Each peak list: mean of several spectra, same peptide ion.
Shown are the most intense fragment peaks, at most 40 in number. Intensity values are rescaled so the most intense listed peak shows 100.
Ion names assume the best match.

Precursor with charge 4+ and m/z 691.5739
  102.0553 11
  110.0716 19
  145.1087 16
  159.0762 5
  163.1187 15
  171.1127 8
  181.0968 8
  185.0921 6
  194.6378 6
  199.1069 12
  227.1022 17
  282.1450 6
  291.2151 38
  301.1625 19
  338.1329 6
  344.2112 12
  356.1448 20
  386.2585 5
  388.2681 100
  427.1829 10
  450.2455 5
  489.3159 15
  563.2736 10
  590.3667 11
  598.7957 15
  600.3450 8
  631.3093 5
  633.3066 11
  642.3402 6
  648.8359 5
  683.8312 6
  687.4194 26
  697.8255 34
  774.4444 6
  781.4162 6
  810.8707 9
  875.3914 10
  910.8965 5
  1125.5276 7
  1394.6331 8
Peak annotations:
y1 +K[iTRAQ4plex]	291.22
y2 +P	388.27
y2^2	194.64
y3 +T	489.32
y4 +T	590.37
y5 +P	687.42
y5^2	344.21
y6 +S	774.44
b7^2	563.27
b8^2 +A	598.80
y8-NH3^2	450.25
b2-H3PO4	301.16
b9-H3PO4^2	633.31
b10-H3PO4	1394.63
b10-H3PO4^2	697.83
b12-H3PO4^2	810.87
b13-H3PO4^2	875.39
internal AS	159.08
internal VA	171.11
internal PT-H2O	181.10
internal SP	185.09
internal PT	199.11
internal EP	227.10
internal EPE-H2O	338.13
internal EPE	356.14
internal PEEA	427.18
immonium E	102.06
intact tag	145.11
Top candidate: [iTRAQ4plex]-SS[Phospho]PK[iTRAQ4plex]EEVAS[Phospho]EPEEAASPTTPK[iTRAQ4plex], probability 0.85; else [iTRAQ4plex]-S[Phospho]SPK[iTRAQ4plex]EEVAS[Phospho]EPEEAASPTTPK[iTRAQ4plex], probability 0.10
Too few site-determining ions to place the modification firmly.
Modified residues: an iTRAQ 4-plex tag on the N-terminus, phosphorylation on S2, an iTRAQ 4-plex tag on K4, phosphorylation on S9 and an iTRAQ 4-plex tag on K21 | Chemical formula: C103[13C]9H185N26[15N]3O47P2 | Calculated mass: 2762.2666 Da | Share of listed intensity explained: 83% | Source protein: Nucleolar protein 56 (Nop56, Q9D6Z1) | Residues: 528-548 | Species: Mus musculus

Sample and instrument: The sample was obtained from Mus musculus. Precursors were fragmented using HCD.